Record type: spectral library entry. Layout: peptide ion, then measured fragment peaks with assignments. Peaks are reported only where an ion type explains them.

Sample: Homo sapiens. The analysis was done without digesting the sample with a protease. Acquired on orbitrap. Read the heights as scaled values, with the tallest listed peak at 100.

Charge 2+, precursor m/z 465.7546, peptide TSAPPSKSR
70.066/90% = Imm-P
74.061/55% = a1
84.081/6% = Imm-K-17
112.088/6% = Imm-R-17
161.092/34% = a2
171.077/95% = b2-18
175.119/16% = y1
189.087/30% = b2
242.113/59% = b3-18
457.238/7% = prec-17^2
574.324/100% = y5
671.389/69% = y6
742.417/58% = y7
930.504/67% = prec
Confidence: 0.98

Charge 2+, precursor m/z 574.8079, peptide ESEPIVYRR
84.045/1% = Imm-E-18
86.097/4% = Imm-L/I
102.056/4% = a1
112.088/2% = Imm-R-17
136.076/2% = Imm-Y
175.119/6% = y1
189.087/1% = a2
199.072/4% = b2-18
217.082/1% = b2
328.114/2% = b3-18
477.254/2% = y3-17
593.355/1% = y4
786.461/12% = y6-17
803.493/37% = y6
932.530/2% = y7
974.495/2% = b8
1019.561/11% = y8
1148.607/100% = prec
Confidence: 0.99

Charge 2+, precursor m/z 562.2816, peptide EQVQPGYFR
84.043/6% = Imm-E-18
101.072/5% = Imm-Q
102.056/5% = a1
120.081/2% = Imm-F
136.077/1% = Imm-Y
155.082/1% = internal-PG
175.120/5% = y1
228.135/8% = internal-QV
240.098/22% = b2-18
258.109/15% = b2
318.146/2% = internal-PGY
322.188/4% = y2
339.167/14% = b3-18
356.193/3% = internal-QVQ
357.176/3% = b3
485.249/1% = y3
542.274/6% = y4
622.302/5% = y5-17
639.327/100% = y5
750.361/13% = y6-17
767.384/19% = y6
849.426/1% = y7-17
866.453/28% = y7
Confidence: 0.99

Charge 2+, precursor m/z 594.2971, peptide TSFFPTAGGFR
120.081/37% = Imm-F
161.092/4% = a2
171.077/3% = b2-18
175.120/2% = y1
189.087/5% = b2
199.108/1% = internal-PT
235.108/1% = internal-SF
318.146/24% = b3-18
336.156/7% = b3
426.724/2% = y8^2
436.234/3% = y4
507.270/4% = y5
608.316/7% = y6
687.356/2% = y7-18
688.345/3% = y7-17
705.369/100% = y7
852.439/21% = y8
999.505/11% = y9
Confidence: 0.99